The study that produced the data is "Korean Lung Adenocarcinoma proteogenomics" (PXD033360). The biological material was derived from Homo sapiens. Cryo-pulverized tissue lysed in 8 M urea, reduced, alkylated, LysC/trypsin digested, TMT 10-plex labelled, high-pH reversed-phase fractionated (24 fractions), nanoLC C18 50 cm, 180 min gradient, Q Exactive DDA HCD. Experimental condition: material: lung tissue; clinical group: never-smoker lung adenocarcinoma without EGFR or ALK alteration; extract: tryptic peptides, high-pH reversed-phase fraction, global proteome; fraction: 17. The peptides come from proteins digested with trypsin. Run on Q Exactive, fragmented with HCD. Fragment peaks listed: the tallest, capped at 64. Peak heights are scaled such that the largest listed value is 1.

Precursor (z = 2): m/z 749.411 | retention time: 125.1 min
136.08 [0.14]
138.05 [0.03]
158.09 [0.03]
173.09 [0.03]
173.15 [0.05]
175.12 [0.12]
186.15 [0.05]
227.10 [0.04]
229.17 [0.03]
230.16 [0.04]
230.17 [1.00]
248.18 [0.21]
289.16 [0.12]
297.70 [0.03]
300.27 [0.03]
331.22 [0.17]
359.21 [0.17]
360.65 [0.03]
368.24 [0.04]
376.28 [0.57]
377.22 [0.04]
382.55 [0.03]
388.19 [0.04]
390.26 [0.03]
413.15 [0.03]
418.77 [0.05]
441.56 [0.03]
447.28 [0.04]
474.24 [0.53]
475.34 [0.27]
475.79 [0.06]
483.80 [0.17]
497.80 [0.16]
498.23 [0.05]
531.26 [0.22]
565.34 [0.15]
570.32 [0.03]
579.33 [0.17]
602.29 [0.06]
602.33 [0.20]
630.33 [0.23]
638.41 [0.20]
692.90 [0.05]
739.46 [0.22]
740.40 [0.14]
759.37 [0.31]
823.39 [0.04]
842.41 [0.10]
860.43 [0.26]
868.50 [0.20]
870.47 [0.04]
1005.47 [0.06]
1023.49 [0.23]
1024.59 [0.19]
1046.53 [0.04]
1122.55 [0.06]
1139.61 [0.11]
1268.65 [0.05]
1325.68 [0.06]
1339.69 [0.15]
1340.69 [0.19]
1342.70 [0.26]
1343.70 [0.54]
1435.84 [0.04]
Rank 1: [+229.1629]-EDGVETYVK[+229.1629]
Match probability: 0.99
Alternatives: none
PTMs: a TMT 6/10/11-plex tag on the N-terminus and a TMT 6/10/11-plex tag on K9
Intensity explained: 62%
Bonds covered: 8 of 8
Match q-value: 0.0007
From protein: EMILIN-1 (EMILIN1, Q9Y6C2)
Residues: 73-81
Protein's organism: Homo sapiens
Neutral mass: 1496.807 Da
Peptide ends: one end was not made by the enzyme
Interpreted peaks: intact tag at 230.17, y1+ at 376.28, b2+ at 474.24, b5+ at 759.37, y2+ at 475.34, b6+ at 860.43, b7+ at 1023.49, b4+ at 630.33, y4+ at 739.46, b3+ at 531.26, a4+ at 602.33, y5+ at 868.50, y3+ at 638.41, y7+ at 1024.59, a1+ at 331.22, b1+ at 359.21, parent-H2O++ at 740.40, imm Y at 136.08, y8+ at 1139.61, b6-H2O+ at 842.41, b8+ at 1122.55, b7-H2O+ at 1005.47